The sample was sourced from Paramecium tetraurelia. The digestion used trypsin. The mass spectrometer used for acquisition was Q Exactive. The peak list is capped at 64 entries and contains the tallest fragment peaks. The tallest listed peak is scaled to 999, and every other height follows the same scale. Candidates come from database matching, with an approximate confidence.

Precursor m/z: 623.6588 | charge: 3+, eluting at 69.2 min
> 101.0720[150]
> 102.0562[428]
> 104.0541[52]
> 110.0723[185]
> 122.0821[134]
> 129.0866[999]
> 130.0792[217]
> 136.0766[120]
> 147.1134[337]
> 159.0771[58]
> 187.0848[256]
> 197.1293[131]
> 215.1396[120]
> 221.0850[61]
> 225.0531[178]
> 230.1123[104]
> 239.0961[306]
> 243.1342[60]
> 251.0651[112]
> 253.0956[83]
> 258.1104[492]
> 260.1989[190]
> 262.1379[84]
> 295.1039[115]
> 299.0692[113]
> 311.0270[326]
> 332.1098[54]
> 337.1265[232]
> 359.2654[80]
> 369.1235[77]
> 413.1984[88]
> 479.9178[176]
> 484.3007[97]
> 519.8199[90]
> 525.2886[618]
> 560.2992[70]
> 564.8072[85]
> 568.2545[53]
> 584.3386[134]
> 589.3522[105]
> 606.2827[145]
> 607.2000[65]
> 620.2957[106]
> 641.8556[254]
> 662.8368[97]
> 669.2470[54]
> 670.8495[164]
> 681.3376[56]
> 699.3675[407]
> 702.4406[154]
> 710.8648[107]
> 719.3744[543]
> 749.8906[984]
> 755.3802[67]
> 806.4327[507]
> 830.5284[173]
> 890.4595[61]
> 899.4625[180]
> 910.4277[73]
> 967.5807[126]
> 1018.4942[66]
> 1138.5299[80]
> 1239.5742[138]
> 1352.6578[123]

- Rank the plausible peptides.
  AGELTDDEAHKITEVIK
Reliability: 0.99
Alternative assignments: nothing close

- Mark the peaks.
  a2 at 101.07, imm. E at 102.06, imm. H at 110.07, y1 at 147.11, a3 at 230.11, b3 at 258.11, y2 at 260.20, internal-TDD at 332.11, y3 at 359.27, y8^2 at 484.30, y9^2 at 519.82, y10^2 at 584.34, y5 at 589.35, y11^2 at 641.86, y12^2 at 699.37, y6 at 702.44, y13^2 at 749.89, y14^2 at 806.43, y7 at 830.53, y16-H2O^2 at 890.46, y16^2 at 899.46, y8 at 967.58

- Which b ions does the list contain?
  b3.

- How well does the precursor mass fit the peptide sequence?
  With a calculated m/z of 623.6582, the error comes to +1.0 ppm.

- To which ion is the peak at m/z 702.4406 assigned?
  That peak, m/z 702.4406, is y6: the last 6 residues (ITEVIK), charge 1+.